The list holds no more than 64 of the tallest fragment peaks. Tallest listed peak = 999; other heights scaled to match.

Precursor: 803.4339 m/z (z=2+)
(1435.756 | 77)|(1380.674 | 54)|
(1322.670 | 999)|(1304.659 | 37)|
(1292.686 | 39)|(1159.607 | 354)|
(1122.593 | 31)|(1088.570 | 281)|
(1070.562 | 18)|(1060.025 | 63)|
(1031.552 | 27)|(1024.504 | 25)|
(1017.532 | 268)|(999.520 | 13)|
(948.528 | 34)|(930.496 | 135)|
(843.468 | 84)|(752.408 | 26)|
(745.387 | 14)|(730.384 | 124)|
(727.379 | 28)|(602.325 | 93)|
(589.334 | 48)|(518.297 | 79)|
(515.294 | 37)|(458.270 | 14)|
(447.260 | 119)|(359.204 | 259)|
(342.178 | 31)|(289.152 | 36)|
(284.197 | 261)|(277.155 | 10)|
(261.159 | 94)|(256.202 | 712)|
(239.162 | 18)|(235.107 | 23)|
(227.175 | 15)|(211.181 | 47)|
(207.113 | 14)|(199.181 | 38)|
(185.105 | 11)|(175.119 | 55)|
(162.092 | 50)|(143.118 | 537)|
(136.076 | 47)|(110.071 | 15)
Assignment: [Carbamidomethyl]-LIYAASSLQSGVPSR [likely]
Precursor neutral mass: 1604.853 Da
Ion assignments: y(1) = 175.12 | y(3) = 359.20 | y(4) = 458.27 | y(5) = 515.29 | y(6) = 602.33 | y(7) = 730.38 | y(8) = 843.47 | y(9) = 930.50 | y(10) = 1017.53 | y(11) = 1088.57 | y(12) = 1159.61 | y(13) = 1322.67 | y(14) = 1435.76 | b(2) = 284.20 | b(3) = 447.26 | b(4) = 518.30 | b(5) = 589.33 | y(3)-NH3 = 342.18 | y(10)-H2O = 999.52 | y(11)-H2O = 1070.56 | y(13)-H2O = 1304.66 | b(7)-H2O = 745.39 | a(1) = 143.12 | a(2) = 256.20 | int YA-CO = 207.11 | int YA = 235.11 | int IY = 277.16 | imm(Y) = 136.08

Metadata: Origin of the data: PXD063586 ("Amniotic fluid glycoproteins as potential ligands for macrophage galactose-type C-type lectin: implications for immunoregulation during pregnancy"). In terms of species, the sample is from Homo sapiens. Experimental condition: material: amniotic fluid. The protein sample was treated with trypsin for digestion. Acquired on Orbitrap Exploris 480.